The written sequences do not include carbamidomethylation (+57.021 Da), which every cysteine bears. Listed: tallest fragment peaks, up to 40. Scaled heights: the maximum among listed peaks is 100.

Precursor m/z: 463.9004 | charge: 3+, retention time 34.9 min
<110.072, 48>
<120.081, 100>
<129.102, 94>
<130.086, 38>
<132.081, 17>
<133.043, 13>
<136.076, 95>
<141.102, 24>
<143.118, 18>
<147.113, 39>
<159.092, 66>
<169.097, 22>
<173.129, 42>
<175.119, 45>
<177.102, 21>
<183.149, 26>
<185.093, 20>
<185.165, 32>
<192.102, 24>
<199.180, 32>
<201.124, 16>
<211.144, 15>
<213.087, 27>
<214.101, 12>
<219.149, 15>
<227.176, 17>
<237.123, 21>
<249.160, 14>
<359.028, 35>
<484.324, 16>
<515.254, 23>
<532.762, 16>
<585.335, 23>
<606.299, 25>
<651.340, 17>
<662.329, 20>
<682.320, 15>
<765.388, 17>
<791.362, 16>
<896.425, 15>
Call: LPDPAMADRFEK 90%
Modified residues: none | Theoretical neutral mass: 1388.6758 Da | Backbone bonds with an ion: 5 of 11 | Taxon: Elysia crispata | Precursor neutral mass: 1388.679 Da
Ions assigned: 120.081: immonium F | 129.102: y1-H2O | 130.086: y1-NH3 | 147.113: y1 | 183.149: a2 | 211.144: b2 | 532.762: y9(2+) | 765.388: y6 | 896.425: y7

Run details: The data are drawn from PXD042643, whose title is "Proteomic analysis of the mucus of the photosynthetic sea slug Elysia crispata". The sample analysed here came from Elysia crispata. Sample details: material: mucus; time: adult. Proteins were subjected to digestion with trypsin. MS/MS on Q Exactive, fragmentation by HCD.